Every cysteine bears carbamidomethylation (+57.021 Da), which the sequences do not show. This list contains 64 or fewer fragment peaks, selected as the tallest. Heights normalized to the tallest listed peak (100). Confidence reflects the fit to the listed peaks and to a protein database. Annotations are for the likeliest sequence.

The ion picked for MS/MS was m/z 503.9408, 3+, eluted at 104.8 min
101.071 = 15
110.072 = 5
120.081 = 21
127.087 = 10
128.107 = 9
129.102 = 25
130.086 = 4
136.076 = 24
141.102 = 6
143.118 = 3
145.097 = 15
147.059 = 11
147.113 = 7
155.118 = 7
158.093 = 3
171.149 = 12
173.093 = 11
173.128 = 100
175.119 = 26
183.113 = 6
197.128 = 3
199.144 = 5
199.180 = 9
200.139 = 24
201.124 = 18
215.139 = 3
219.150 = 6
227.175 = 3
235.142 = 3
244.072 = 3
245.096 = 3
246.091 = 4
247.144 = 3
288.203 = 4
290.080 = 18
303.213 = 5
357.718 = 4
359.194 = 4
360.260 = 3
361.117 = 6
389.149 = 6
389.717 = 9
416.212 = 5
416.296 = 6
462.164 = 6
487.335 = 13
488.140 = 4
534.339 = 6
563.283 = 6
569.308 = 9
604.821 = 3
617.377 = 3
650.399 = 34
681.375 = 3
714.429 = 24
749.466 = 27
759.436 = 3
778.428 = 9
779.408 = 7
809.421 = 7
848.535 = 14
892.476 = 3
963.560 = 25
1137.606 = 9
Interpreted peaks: Imm-Y (136.076), y1-NH3 (158.093), y1 (175.119), y3-NH3^2+ (200.139), y2 (303.213), b4 (416.212), y3 (416.296), y4 (487.335), y5 (650.399), y6 (749.466), y7 (848.535), y8 (963.560)
Peptide: (carb)-TVTAMDVVYALKR [almost certain, 99%]
Mods: carbamylation on the N-terminus | Calculated monoisotopic mass: 1508.8021 Da | Precursor error: -1.0 ppm | Intensity explained: 30% | From protein: Histone H4 (H4C1, P62805) | Species: Homo sapiens

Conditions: The biological material was derived from Homo sapiens. Sample details: material: peripheral blood mononuclear cells; treatment: inflammatory stimulation; extract: nuclear proteins; method: Q Exactive LC-MS/MS. Enzyme: trypsin. How were the ions fragmented? By HCD.